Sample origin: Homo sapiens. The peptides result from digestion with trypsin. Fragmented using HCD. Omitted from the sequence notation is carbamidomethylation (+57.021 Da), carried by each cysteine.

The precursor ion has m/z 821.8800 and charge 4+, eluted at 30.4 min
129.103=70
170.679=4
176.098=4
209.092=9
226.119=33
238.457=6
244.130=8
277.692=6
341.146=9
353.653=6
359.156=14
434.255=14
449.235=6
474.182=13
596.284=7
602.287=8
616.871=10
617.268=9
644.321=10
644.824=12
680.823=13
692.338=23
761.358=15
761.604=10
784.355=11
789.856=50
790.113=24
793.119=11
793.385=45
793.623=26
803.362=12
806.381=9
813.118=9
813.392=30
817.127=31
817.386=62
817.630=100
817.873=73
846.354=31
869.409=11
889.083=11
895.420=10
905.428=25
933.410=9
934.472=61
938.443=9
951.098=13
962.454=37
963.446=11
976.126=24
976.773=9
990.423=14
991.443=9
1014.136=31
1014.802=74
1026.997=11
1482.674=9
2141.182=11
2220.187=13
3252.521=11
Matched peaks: 434.255 [y3] | 692.338 [y5] | 934.472 [y7] | 869.409 [y14 2+] | 962.454 [y16 2+] | 813.392 [y20 3+] | 1014.136 [y25 3+] | 244.130 [b2] | 359.156 [b3] | 474.182 [b4] | 602.287 [b5] | 846.354 [b7] | 680.823 [b11 2+] | 990.423 [b17 2+] | 129.103 [y1-H2O] | 803.362 [y6-H2O] | 644.321 [y10-NH3 2+] | 226.119 [b2-H2O] | 341.146 [b3-H2O] | 817.127 [parent-H2O 4+] | 817.386 [parent-NH3 4+] | 644.824 [y10-NH3 2+ 13C] | 817.630 [parent-NH3 4+ 13C] | 817.873 [parent-NH3 4+ 13C2]
Candidate sequences:
- DKDDKEDEKEKDAGNFDQNKLEEEMRK picked at isotope +1 - low, 60%
- DKDDKEDEKEKDAGN(deam)FDQNKLEEEMRK - very low, 10%
- DKDDKEDEKEKDAGNFDQN(deam)KLEEEMRK - very low, 10%
- DKDDKEDEKEKDAGNFDQ(deam)NKLEEEMRK - very low, 5%
Source protein: Probable ATP-dependent RNA helicase DDX46 (DDX46, Q7L014)
Location: 136-162
Organism: Homo sapiens
Measured neutral mass: 3283.491 Da (M+1 peak)